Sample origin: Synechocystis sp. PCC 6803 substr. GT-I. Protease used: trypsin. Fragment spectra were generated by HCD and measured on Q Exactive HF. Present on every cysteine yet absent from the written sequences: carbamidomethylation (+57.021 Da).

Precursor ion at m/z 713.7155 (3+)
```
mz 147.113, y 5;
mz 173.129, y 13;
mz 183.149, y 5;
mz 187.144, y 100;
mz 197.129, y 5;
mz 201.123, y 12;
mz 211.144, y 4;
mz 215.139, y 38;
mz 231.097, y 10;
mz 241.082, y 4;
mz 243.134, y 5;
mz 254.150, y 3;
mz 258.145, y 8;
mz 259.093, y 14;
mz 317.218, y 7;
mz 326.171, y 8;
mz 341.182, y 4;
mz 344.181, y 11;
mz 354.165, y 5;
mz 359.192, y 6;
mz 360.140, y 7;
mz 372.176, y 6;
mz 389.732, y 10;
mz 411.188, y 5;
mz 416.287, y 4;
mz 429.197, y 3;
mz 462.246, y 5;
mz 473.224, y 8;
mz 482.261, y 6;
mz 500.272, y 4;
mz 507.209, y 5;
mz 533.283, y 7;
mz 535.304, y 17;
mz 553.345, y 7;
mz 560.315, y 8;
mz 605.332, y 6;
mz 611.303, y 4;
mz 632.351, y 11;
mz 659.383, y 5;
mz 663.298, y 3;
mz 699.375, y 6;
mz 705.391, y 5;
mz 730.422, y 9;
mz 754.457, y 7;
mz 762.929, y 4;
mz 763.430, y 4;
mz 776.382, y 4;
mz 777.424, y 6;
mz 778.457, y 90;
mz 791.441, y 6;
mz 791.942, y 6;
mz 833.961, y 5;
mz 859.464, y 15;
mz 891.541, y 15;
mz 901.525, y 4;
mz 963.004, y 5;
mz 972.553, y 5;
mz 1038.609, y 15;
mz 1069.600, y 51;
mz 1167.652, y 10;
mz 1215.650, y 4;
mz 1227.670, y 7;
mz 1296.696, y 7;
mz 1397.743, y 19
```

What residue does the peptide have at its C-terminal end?
Lysine (K).

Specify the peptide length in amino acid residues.
19 residues in total.

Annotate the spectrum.
147.113 y1
317.218 y3
416.287 y4
553.345 y5
778.457 y7
389.732 y7++
891.541 y8
1038.609 y9
1167.652 y10
1296.696 y11
1397.743 y12
699.375 y12++
777.424 y14++
833.961 y15++
963.004 y17++
215.139 b2
344.181 b3
473.224 b4
197.129 b2-H2O
326.171 b3-H2O
187.144 a2
173.129 internal-VT-CO
183.149 internal-IP-CO
201.123 internal-VT
211.144 internal-IP
231.097 internal-TE
241.082 internal-EE-H2O
243.134 internal-LE
258.145 internal-GVT
259.093 internal-EE
354.165 internal-LEE-H2O
360.140 internal-TEE
372.176 internal-LEE
429.197 internal-EELG
462.246 internal-PQHV
507.209 internal-TEEF
533.283 internal-PQHVA
632.351 internal-PQHVAV

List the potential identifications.
TLEELGVTEEFIPQHVAVK
Estimated confidence: 0.99
Close rivals: none in contention

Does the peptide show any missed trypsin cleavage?
No missed sites.

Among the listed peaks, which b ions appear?
b2, b3 and b4.

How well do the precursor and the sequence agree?
A theoretical m/z of 713.7159 puts the error at -0.6 ppm.